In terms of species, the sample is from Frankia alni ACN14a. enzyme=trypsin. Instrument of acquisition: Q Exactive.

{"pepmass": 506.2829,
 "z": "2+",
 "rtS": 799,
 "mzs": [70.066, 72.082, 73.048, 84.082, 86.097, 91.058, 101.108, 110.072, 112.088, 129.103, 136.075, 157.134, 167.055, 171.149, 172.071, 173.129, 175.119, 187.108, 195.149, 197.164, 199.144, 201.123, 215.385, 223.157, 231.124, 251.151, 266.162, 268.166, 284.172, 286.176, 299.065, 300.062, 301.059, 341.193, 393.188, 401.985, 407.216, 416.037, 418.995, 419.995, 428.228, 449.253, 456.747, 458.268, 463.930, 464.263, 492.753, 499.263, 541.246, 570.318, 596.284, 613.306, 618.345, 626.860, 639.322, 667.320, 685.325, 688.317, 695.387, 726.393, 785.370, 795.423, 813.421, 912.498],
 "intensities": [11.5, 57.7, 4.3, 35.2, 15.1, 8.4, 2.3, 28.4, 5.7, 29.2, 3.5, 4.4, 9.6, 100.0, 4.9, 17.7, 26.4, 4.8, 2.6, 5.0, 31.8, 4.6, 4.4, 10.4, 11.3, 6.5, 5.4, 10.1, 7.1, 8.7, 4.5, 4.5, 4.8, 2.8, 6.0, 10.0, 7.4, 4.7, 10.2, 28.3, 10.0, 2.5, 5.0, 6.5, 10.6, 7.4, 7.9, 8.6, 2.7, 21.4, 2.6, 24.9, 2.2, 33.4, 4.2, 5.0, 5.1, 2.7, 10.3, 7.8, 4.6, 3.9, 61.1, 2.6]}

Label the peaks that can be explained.
72.082  Imm-V
84.082  Imm-K-NH3
86.097  Imm-L/I
101.108  Imm-K
110.072  Imm-H
129.103  y1-H2O
171.149  a2
173.129  internal SI-CO
187.108  internal VS
199.144  b2
201.123  internal SI
266.162  y2-H2O
268.166  b3-H2O
284.172  y2
286.176  b3
341.193  y3
407.216  y8++
428.228  y4
456.747  y9++
499.263  y5
596.284  y6-NH3
613.306  y6
726.393  y7
813.421  y8
912.498  y9

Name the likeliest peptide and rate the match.
1. VVSINASGHK - 99%

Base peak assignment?
The signal at m/z 171.149 is annotated a2: the first 2 residues (VV), charge 1+, minus CO.

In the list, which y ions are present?
y2, y3, y4, y5, y6, y7, y8 and y9.

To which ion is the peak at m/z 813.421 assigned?
m/z 813.421 represents y8, namely the last 8 residues (SINASGHK), charge 1+.